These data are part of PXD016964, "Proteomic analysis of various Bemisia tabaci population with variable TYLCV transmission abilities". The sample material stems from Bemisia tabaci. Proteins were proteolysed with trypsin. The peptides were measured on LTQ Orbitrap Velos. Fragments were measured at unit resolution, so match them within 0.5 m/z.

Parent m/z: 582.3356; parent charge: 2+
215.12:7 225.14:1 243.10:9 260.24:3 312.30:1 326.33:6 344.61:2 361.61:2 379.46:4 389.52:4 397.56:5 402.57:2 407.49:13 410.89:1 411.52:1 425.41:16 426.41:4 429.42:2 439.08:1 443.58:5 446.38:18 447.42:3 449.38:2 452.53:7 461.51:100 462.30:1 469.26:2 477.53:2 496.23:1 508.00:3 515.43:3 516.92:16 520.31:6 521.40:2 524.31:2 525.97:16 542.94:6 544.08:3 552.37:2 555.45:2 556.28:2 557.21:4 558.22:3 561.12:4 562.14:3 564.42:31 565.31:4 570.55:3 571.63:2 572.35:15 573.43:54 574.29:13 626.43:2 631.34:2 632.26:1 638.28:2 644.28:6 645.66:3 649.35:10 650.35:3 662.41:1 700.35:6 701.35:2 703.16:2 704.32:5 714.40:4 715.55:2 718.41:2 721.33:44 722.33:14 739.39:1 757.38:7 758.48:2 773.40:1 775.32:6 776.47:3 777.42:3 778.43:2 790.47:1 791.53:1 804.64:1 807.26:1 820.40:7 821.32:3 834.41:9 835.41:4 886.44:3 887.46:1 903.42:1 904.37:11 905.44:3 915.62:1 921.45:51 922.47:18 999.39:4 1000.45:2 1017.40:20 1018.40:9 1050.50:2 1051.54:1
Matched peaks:
260.24 → y(2)+ +IK
520.31 → y(4)+ +LF
649.35 → y(5)+ +E
777.42 → y(6)+ +K
834.41 → y(7)+ +G
921.45 → y(8)+ +S
461.51 → y(8)++
525.97 → y(9)++ +E
243.10 → b(2)+ +LE
644.28 → b(6)+
757.38 → b(7)+ +L
904.37 → b(8)+ +F
1017.40 → b(9)+ +I
631.34 → y(5)-H2O+
516.92 → y(9)-H2O++
886.44 → b(8)-H2O+
215.12 → a(2)+
573.43 → parent-H2O++
521.40 → y(4)+ isotope
632.26 → y(5)-H2O+ isotope
650.35 → y(5)+ isotope
758.48 → b(7)+ isotope
778.43 → y(6)+ isotope
835.41 → y(7)+ isotope
905.44 → b(8)+ isotope
922.47 → y(8)+ isotope
1018.40 → b(9)+ isotope
Peptide matches:
  LESGKELFIK	0.99
PTMs: none
Molecular formula: C54H90N12O16
Calculated mass: 1162.6598 Da
Error: -2.7 ppm
Share of listed intensity explained: 52%
Bond coverage: 9 of 9
Taxon: Bemisia tabaci
Order not fixed by the main ion series: none